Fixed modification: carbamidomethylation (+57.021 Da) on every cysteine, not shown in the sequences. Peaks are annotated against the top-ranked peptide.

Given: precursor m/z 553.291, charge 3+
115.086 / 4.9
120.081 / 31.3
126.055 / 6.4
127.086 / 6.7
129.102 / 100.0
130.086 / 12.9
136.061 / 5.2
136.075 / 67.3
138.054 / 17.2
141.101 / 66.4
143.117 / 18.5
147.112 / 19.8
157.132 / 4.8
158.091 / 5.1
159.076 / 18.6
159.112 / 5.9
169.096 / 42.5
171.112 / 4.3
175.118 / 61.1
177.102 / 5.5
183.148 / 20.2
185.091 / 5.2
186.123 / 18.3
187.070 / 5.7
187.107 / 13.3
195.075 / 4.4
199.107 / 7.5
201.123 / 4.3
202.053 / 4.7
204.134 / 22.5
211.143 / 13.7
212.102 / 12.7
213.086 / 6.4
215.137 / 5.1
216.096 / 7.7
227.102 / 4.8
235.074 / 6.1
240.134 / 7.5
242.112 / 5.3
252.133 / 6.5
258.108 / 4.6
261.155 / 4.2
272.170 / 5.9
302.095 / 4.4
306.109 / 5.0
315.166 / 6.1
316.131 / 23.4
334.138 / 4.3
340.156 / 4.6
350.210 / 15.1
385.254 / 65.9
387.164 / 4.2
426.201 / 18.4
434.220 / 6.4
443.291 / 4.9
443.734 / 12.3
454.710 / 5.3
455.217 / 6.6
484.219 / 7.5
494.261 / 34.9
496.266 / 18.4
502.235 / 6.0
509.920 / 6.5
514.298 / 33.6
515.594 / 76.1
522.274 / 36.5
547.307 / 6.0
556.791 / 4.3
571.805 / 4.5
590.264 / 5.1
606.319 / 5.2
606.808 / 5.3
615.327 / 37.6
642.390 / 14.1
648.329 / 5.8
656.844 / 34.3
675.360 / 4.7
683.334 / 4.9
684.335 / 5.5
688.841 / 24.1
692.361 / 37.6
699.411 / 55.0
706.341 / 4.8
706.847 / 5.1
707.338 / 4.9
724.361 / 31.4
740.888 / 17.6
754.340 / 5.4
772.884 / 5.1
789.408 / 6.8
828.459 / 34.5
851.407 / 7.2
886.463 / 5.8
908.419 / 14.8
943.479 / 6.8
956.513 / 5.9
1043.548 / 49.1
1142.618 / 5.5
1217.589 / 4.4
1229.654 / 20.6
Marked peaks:
ion	m/z
y1+ +R	175.118
y3+ +PL	385.254
y4+ +E	514.298
y5+ +K	642.390
y6+ +G	699.411
y6++	350.210
y7+ +E	828.459
y8+ +Q	956.513
y9+ +S	1043.548
y9++	522.274
y10+ +V	1142.618
y10++	571.805
y11+ +S	1229.654
y12++ +M(+15.99)	688.841
y13++ +A	724.361
y14++ +P	772.884
y14+++	515.594
b2+ +IP	211.143
y1-NH3+	158.091
y11-H2O++	606.319
y11-NH3++	606.808
y12-CH4SO++	656.844
y13-CH4SO++	692.361
y14-CH4SO++	740.888
b7-H2O+	684.335
a2+	183.148
internal AM(+15.99)S	306.109
internal VSQ	315.166
internal PAM(+15.99)	316.131
Putative IDs:
#1 IPAM(+15.99)SVSQEGKEPLR (confident, 99%)
PTMs: oxidation on M4
Molecular formula: C70H120N20O24S
Backbone bonds with an ion: 13 of 14

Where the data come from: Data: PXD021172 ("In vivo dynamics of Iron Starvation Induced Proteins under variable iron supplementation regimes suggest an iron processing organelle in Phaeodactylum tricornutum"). Derived from Phaeodactylum tricornutum. Proteolytic enzyme: trypsin. The experiment used Q Exactive Plus as its mass spectrometer.